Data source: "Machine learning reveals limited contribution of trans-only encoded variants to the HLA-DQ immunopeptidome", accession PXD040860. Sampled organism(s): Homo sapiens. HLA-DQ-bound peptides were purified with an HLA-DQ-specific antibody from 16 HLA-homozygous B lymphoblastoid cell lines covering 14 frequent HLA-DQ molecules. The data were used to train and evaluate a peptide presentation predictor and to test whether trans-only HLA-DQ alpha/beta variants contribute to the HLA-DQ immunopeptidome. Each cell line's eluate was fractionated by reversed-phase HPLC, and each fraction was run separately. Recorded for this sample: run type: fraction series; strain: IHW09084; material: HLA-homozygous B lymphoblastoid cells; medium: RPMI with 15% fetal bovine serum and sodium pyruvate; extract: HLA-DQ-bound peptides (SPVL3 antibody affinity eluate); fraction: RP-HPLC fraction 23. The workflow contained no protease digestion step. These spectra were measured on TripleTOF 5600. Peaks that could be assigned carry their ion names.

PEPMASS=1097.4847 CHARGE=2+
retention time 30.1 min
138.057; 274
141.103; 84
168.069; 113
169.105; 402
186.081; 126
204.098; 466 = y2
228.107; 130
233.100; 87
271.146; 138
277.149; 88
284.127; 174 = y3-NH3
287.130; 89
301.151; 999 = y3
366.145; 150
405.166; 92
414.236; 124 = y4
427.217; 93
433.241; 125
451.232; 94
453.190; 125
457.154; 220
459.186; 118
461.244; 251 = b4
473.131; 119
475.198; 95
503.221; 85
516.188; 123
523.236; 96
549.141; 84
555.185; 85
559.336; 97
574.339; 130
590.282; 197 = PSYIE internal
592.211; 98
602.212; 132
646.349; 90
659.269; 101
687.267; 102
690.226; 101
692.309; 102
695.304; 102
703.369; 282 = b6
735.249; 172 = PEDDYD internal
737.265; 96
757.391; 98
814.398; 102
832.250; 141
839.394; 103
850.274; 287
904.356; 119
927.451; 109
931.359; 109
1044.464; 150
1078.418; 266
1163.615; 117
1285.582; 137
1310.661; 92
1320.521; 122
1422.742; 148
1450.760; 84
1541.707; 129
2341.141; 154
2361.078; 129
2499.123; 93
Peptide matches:
#1 IPSYIEPEDDYDDVEIPAN - 0.90
Modifications: none
Mass error: -4.1 ppm
Protein: SLP adapter and CSK-interacting membrane protein (SCIMP, Q6UWF3)
Location: 121-139
Precursor neutral mass: 2192.955 Da
Order not fixed by the main ion series: I1-Y4, I5-E6, P7-E15, A18-N19